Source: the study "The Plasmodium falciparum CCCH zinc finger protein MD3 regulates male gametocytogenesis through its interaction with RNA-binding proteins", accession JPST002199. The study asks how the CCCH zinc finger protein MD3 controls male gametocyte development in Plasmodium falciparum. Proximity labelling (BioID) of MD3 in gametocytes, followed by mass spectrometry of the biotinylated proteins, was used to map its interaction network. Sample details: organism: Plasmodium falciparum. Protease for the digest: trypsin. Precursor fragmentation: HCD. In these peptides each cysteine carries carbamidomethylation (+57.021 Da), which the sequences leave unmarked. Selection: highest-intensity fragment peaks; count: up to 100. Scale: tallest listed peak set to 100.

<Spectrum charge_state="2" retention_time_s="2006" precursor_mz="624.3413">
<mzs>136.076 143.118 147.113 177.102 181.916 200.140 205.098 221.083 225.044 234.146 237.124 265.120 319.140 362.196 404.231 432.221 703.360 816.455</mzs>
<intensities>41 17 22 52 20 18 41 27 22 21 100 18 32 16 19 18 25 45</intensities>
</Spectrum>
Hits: {"GFNILLNNQSK": "very high"}
Chemical formula: C55H90N16O17
Mass error: +0.9 ppm
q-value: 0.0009
Neutral mass: 1246.668 Da
Assigned peaks: 147.113 (y1), 177.102 (a2), 205.098 (b2), 234.146 (y2), 319.140 (b3), 404.231 (a4), 432.221 (b4), 816.455 (y7)